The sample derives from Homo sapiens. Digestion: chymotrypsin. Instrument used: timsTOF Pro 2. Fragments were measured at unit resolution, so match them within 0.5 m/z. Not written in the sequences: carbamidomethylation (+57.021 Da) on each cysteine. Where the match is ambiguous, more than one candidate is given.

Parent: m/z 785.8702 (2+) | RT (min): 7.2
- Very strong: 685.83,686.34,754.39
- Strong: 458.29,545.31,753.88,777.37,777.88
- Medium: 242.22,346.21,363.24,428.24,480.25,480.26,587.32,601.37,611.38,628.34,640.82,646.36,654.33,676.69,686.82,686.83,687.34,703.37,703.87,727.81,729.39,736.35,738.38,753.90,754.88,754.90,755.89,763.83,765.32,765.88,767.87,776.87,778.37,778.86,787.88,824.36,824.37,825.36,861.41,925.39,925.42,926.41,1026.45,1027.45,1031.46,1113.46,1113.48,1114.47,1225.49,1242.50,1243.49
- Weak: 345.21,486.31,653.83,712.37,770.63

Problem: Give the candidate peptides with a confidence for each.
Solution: {"SLKESTTSEQSARM[Oxidation]": "99%"}

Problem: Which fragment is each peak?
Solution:
b4 458.29
y4 480.25
b5 545.31
b6-H2O 628.34
b6 646.36
y12++ 685.83
b7-H2O 729.39
prec-H2O++ 776.87
y7 824.37
y8 925.42
y9 1026.45
y10 1113.46
y11-NH3 1225.49
y11 1242.50
y11 isotope 1243.49

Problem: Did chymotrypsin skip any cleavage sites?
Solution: 1 missed: after L2.

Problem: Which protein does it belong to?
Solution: ATP synthase F(1) complex subunit gamma, mitochondrial (ATP5F1C, P36542), residues 241 to 254.